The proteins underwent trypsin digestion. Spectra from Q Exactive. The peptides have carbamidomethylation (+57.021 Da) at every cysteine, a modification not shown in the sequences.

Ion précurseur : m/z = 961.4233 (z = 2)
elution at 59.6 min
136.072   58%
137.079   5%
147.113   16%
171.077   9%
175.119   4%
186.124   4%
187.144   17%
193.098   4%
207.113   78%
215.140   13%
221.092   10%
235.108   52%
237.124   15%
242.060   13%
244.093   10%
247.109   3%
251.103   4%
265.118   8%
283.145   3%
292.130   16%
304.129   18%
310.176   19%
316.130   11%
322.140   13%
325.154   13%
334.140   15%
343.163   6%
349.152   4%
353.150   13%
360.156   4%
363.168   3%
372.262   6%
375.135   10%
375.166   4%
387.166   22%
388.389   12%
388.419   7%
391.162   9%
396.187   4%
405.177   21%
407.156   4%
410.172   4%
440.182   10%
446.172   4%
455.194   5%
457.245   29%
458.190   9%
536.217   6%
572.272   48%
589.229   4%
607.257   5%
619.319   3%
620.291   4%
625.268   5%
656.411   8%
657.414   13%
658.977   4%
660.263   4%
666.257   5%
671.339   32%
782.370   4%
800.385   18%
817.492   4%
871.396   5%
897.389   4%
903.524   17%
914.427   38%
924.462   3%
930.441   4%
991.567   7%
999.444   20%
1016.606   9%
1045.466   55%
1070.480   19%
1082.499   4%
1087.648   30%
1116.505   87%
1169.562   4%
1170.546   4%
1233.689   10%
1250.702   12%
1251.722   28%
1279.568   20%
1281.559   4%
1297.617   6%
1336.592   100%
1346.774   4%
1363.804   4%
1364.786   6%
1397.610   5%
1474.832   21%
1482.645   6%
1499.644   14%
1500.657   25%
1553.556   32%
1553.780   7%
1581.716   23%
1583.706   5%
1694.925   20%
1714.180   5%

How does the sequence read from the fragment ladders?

The uncharged mass of the precursor at m/z 961.4233 (2+) is 1920.832 Da.

From the C-terminus, the y series, with water plus one proton (19.018) as its origin:
y1 147.113: +128.095 = K
y2 310.176: +163.063 = Y
y3 457.245: +147.069 = F
y4 572.272: +115.027 = D
y5 671.339: +99.067 = V
y6 800.385: +129.046 = E
y7 914.427: +114.042 = N
y8 1045.466: +131.039 = M
y9 1116.505: +71.039 = A
y10 1279.568: +163.063 = Y
y11 1336.592: +57.024 = G
y12 1499.644: +163.052 = Y
Beyond the last y ion, up to the whole peptide (MH+): 422.20 = residues not identified by this step

b ladder as read from the N-terminus, with a proton (1.007) as the base:
b2 235.108: +234.101 = a gap that fits A + Y, or F + S, or H + P (order open)
b3 322.140: +87.032 = S

The complement of y 1499.644 lies 101.06 from b 322.140: T

Together the steps give [gap 234.101]STYGYAMNEVDFYK, with each open stretch written as its mass.

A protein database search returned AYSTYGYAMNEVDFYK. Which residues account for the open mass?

Gap 234.101 -> AY (234.100)
The whole peptide comes to 1920.824 Da, against 1920.832 measured.

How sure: confident, 99%
Peak labels: y11+ = 1336.592, y9+ = 1116.505, a2+ = 207.113, y8+ = 1045.466, b2+ = 235.108, y4+ = 572.272, y7+ = 914.427, y5+ = 671.339, y3+ = 457.245, y12+ iso1 = 1500.657, b4-H2O+ = 405.177, y10+ = 1279.568, y2+ = 310.176, b3-H2O+ = 304.129, y6+ = 800.385, internal GYA = 292.130, y1+ = 147.113, internal TY-CO = 237.124, y12+ = 1499.644, b3+ = 322.140, internal NE = 244.093, internal MNE = 375.135, internal YG = 221.092, internal NEVD = 458.190, internal TY = 265.118, internal NEV = 343.163, b6-H2O+ = 625.268, internal YGYA = 455.194, internal YS = 251.103, y6-H2O+ = 782.370, internal AMNE = 446.172, internal YG-CO = 193.098, internal TY-H2O = 247.109
Probably mixed in: KVSENLYALSLGTIGVTR (2+, m/z 961.04): y1+ = 175.119, y9+ = 903.524, y10+ = 1016.606, y11+ = 1087.648, y13+ = 1363.804